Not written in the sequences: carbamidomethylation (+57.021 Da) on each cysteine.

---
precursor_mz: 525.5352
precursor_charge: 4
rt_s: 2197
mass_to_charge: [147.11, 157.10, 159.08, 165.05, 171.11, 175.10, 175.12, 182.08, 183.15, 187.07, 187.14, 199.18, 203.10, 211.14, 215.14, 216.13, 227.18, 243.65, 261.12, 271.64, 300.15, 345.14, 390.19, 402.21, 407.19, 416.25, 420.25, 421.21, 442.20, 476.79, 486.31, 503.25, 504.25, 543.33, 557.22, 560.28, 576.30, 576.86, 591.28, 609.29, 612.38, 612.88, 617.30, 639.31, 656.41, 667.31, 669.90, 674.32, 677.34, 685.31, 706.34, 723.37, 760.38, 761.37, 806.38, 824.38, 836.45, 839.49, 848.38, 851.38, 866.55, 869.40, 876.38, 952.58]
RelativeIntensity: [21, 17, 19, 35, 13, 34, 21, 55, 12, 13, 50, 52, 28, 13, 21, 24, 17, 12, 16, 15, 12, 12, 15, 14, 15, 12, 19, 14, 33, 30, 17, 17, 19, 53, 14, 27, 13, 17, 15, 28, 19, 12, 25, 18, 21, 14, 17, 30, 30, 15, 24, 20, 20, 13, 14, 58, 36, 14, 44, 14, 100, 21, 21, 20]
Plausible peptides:
* RTSGTGGGSDAASKPLLGPITR	99%
Theoretical neutral mass: 2098.1131 Da
Error: -0.7 ppm
Cleavages seen: 13 of 21
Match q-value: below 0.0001
Annotated peaks: 866.55 = y8; 543.33 = y5; 674.32 = b8; 560.28 = b6; 617.30 = b7; 876.38 = b10; 175.12 = y1; 656.41 = y6; 612.38 = y12²⁺; 486.31 = y4; 669.90 = y13²⁺; 503.25 = b5; 576.86 = y11²⁺; 271.64 = b6-H2O²⁺; 402.21 = b4; 761.37 = b9; 243.65 = y4²⁺; 300.15 = b7-H2O²⁺
Another precursor seems to contribute: TTYKDPYY (2+), giving 182.08 = y1; 203.10 = b2; 345.14 = y2; 442.20 = y3; 609.29 = b5; 706.34 = b6; 848.38 = y6; 869.40 = b7

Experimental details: Source species: Ectocarpus siliculosus. Sample details: strain: Ec32; material: histones from isolated nuclei; extract: acid-extracted histones, SDS-PAGE gel band, protease digest. Cleaved with trypsin. MS/MS on Q Exactive HF-X, fragmentation by HCD.